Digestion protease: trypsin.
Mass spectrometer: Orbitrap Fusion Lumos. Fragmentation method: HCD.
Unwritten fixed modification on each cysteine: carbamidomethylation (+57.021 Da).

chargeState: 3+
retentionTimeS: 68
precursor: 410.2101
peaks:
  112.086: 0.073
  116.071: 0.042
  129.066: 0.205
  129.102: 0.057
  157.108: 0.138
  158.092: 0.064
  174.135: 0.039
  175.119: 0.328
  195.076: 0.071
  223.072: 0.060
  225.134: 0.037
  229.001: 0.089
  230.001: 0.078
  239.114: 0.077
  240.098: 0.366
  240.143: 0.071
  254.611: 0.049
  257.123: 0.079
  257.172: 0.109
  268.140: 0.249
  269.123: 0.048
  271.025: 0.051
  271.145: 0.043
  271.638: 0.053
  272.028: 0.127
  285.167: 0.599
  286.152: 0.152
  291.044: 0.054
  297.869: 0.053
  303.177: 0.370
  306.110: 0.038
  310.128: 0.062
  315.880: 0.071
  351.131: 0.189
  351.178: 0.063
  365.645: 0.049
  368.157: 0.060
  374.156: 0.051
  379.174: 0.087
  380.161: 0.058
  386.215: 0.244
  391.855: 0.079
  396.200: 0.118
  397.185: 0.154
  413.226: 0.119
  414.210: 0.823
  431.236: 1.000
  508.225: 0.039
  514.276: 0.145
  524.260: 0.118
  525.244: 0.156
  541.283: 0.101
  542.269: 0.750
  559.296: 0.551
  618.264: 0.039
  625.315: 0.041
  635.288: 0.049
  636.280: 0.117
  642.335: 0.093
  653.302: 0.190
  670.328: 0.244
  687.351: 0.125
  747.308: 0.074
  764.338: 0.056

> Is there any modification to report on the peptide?
No, nothing to report.

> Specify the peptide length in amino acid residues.
9 residues in total.

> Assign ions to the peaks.
175.12: y1 +R, 303.18: y2 +Q, 431.24: y3 +Q, 559.30: y4 +Q, 687.35: y5 +Q, 285.17: b2 +RQ, 414.21: b3 +E, 542.27: b4 +Q, 271.64: b4(2+), 670.33: b5 +Q, 157.11: y1-18, 158.09: y1-17, 286.15: y2-17, 413.23: y3-18, 541.28: y4-18, 268.14: b2-17, 396.20: b3-18, 397.19: b3-17, 524.26: b4-18, 525.24: b4-17, 653.30: b5-17, 257.17: a2, 386.22: a3, 514.28: a4, 642.34: a5, 257.12: int(QQ), 112.09: imm R-17

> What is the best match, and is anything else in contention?
#1 RQEQQQQQR	99%

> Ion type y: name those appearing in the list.
y1, y2, y3, y4 and y5.